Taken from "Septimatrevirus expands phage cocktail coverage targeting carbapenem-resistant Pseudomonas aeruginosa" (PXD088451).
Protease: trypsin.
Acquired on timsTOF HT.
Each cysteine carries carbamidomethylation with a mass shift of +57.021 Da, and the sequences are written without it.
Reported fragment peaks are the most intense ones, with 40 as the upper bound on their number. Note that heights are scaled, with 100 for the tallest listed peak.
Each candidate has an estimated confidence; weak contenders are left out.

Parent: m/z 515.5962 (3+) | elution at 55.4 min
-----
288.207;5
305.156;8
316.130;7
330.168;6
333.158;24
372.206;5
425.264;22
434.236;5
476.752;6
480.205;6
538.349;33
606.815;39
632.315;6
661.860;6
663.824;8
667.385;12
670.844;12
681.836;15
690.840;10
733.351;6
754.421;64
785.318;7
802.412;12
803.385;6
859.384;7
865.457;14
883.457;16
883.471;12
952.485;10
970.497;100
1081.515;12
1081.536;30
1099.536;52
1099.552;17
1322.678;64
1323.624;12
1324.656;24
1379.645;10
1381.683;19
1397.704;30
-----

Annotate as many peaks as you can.
288.207 -> y2, 425.264 -> y3, 538.349 -> y4, 667.385 -> y5, 754.421 -> y6, 883.457 -> y7, 970.497 -> y8, 1099.536 -> y9, 606.815 -> y10^2, 670.844 -> y11^2, 1397.704 -> y12, 333.158 -> b3, 865.457 -> y7-18, 952.485 -> y8-18, 476.752 -> y8-18^2, 1081.536 -> y9-18, 1322.678 -> y11-18, 690.840 -> y12-17^2, 316.130 -> b3-17, 305.156 -> a3, 330.168 -> int(LES)

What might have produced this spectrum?
FGQLESESELHLR [very high]

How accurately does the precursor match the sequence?
The theoretical m/z is 515.5950, which gives an error of +2.4 ppm.

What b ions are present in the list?
b3.